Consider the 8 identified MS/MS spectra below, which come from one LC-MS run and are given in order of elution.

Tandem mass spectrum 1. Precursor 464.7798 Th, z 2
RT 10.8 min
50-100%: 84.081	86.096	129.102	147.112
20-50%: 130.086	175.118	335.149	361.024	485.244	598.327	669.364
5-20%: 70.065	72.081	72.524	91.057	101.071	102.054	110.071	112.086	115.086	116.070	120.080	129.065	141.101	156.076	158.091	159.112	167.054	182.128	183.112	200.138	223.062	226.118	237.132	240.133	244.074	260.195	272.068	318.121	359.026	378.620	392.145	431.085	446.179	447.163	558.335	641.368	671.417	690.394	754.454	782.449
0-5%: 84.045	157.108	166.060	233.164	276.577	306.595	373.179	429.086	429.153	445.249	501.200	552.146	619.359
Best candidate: RQAEIALK
How sure: 0.95
Labelled peaks: 84.045: imm(E-H2O); 84.081: imm(K-NH3); 86.096: imm(L/I); 101.071: imm(Q); 102.054: imm(E); 112.086: imm(R-NH3); 129.102: y1-H2O; 130.086: y1-NH3; 147.112: y1; 260.195: y2; 485.244: b4; 598.327: b5; 641.368: a6; 669.364: b6; 754.454: a7; 782.449: b7

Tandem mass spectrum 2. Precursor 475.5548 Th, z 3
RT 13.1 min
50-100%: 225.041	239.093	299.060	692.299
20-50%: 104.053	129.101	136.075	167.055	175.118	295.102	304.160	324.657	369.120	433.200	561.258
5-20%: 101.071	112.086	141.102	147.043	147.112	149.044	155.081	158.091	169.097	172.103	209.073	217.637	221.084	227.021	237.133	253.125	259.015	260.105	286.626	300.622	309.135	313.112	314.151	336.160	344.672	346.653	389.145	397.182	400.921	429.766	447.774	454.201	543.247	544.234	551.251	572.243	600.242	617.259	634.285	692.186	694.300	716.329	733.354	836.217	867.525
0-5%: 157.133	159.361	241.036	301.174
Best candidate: YKGNNGVMQEER
How sure: 0.98
Labelled peaks: 101.071: imm(Q); 104.053: imm(M); 112.086: imm(R-NH3); 136.075: imm(Y); 158.091: y1-NH3; 175.118: y1; 304.160: y2; 309.135: b6-NH3++; 346.653: y5++; 389.145: int. MQE; 433.200: y3; 543.247: y4-H2O; 544.234: y4-NH3; 561.258: y4; 617.259: b6-NH3; 634.285: b6; 692.299: y5; 716.329: b7-NH3; 733.354: b7

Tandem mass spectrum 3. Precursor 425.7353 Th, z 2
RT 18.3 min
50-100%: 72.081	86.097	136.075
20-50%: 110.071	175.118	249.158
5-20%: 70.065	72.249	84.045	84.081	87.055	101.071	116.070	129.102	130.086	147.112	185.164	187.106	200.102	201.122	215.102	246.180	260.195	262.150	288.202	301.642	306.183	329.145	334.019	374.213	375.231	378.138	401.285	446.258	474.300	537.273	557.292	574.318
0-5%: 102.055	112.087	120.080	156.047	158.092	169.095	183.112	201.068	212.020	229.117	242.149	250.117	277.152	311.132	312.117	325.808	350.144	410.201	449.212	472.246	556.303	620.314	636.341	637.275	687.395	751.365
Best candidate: YLQAEVK
How sure: 0.98
Labelled peaks: 72.081: imm(V); 84.045: imm(E-H2O); 84.081: imm(K-NH3); 86.097: imm(L/I); 101.071: imm(Q); 102.055: imm(E); 129.102: y1-H2O; 130.086: y1-NH3; 136.075: imm(Y); 147.112: y1; 200.102: int. QA; 201.122: int. EV-CO; 229.117: int. EV; 242.149: int. LQ; 246.180: y2; 249.158: a2; 277.152: b2; 311.132: int. QAE-H2O; 329.145: int. QAE; 446.258: y4; 556.303: y5-H2O; 557.292: y5-NH3; 574.318: y5; 687.395: y6
Probable co-eluting peptide: VDVYAQR (2+), giving 175.118: y1; 215.102: b2; 374.213: y3; 537.273: y4; 636.341: y5; 751.365: y6

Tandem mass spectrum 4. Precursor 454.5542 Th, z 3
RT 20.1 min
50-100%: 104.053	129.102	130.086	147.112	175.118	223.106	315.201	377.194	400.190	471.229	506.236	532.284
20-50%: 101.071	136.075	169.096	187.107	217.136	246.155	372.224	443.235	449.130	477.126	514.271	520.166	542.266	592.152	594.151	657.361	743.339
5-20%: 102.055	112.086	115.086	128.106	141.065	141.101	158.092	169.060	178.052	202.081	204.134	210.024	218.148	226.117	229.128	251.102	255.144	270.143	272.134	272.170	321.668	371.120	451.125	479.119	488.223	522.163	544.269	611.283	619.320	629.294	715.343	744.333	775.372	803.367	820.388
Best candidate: RDQAASNLEMAR
How sure: 0.99
Labelled peaks: 101.071: imm(Q); 102.055: imm(E); 104.053: imm(M); 112.086: imm(R-NH3); 158.092: y1-NH3; 175.118: y1; 229.128: y2-NH3; 246.155: y2; 272.134: b2; 377.194: y3; 400.190: b3; 443.235: a4; 471.229: b4; 488.223: y4-H2O; 506.236: y4; 514.271: a5; 542.266: b5; 611.283: b6-H2O; 619.320: y5; 629.294: b6; 715.343: a7; 743.339: b7; 803.367: y7-NH3; 820.388: y7

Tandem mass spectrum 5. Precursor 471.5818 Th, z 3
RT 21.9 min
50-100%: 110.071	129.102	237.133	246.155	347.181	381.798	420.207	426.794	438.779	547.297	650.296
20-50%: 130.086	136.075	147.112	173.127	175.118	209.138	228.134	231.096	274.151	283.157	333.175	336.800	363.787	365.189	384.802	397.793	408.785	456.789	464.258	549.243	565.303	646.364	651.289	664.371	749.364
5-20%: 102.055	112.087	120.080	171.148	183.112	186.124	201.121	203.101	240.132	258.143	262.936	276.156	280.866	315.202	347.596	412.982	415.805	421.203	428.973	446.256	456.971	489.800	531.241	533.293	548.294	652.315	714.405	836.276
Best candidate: HVQVTVVTESGEK
How sure: 0.99
Labelled peaks: 102.055: imm(E); 110.071: imm(H); 129.102: y1-H2O; 130.086: y1-NH3; 147.112: y1; 173.127: int. VT-CO; 183.112: int. VT-H2O; 201.121: int. VT; 203.101: int. TE-CO; 209.138: a2; 228.134: int. VQ; 231.096: int. TE; 237.133: b2; 258.143: y2-H2O; 274.151: b5-H2O++; 276.156: y2; 283.157: b5++; 333.175: y3; 347.181: b3-H2O; 365.189: b3; 420.207: y4; 464.258: b4; 531.241: y5-H2O; 547.297: b5-H2O; 549.243: y5; 565.303: b5; 646.364: b6-H2O; 650.296: y6; 664.371: b6; 749.364: y7

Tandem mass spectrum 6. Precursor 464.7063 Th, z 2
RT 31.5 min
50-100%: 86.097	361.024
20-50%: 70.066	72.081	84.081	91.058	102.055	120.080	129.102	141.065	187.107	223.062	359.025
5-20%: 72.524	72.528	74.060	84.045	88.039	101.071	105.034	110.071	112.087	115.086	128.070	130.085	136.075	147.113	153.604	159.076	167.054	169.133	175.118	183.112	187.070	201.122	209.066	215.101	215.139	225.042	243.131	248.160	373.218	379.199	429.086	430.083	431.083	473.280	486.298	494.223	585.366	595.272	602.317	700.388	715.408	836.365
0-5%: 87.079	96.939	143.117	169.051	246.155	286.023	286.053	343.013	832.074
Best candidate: ADFTDMTK
How sure: 0.90
Labelled peaks: 74.060: imm(T); 84.081: imm(K-NH3); 88.039: imm(D); 120.080: imm(F); 129.102: y1-H2O; 130.085: y1-NH3; 147.113: y1; 159.076: a2; 187.070: b2; 248.160: y2; 379.199: y3; 494.223: y4; 595.272: y5

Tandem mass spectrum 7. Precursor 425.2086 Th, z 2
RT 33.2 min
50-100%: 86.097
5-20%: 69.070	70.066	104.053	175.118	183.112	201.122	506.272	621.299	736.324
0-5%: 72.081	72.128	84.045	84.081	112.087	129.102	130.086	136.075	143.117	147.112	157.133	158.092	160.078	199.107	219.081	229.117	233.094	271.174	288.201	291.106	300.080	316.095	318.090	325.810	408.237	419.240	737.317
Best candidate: IDDSMLR
How sure: 0.99
Labelled peaks: 86.097: imm(L/I); 104.053: imm(M); 112.087: imm(R-NH3); 158.092: y1-NH3; 175.118: y1; 201.122: a2; 229.117: b2; 271.174: y2-NH3; 288.201: y2; 300.080: int. DDS-H2O; 318.090: int. DDS; 419.240: y3; 506.272: y4; 621.299: y5; 736.324: y6

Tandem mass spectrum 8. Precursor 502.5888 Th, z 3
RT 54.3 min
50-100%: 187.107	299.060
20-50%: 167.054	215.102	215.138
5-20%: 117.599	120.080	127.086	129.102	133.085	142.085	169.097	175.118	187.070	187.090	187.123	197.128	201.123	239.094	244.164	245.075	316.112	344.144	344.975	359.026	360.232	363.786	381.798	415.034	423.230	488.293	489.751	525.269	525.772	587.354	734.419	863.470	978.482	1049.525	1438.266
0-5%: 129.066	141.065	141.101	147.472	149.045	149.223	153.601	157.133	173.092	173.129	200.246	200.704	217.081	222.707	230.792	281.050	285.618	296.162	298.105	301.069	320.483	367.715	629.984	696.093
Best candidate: DVEIADEFVQGKR
How sure: 0.99
Labelled peaks: 120.080: imm(F); 175.118: y1; 187.107: a2; 215.102: b2; 316.112: int. ADE; 344.144: b3; 360.232: y3; 367.715: y6++; 423.230: y7-H2O++; 488.293: y4; 489.751: y8++; 525.269: y9++; 525.772: y9++ isotope; 587.354: y5; 734.419: y6; 863.470: y7; 978.482: y8; 1049.525: y9

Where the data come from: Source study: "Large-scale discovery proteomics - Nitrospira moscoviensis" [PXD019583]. The origin of the sample is Nitrospira moscoviensis. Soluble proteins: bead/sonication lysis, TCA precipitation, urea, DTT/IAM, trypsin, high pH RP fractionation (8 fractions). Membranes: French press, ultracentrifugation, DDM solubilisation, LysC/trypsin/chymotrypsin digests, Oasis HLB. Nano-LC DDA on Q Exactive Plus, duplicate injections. Sample conditions: run type: fraction series; strain: M-1; genome: NZ_CP011801.1; material: cells; medium: NOB mineral salts medium with nitrite; setting: membrane bioreactor, steady state; extract: soluble protein fraction, high pH reversed-phase fractionated; fraction: high pH fraction 2. Digest: trypsin.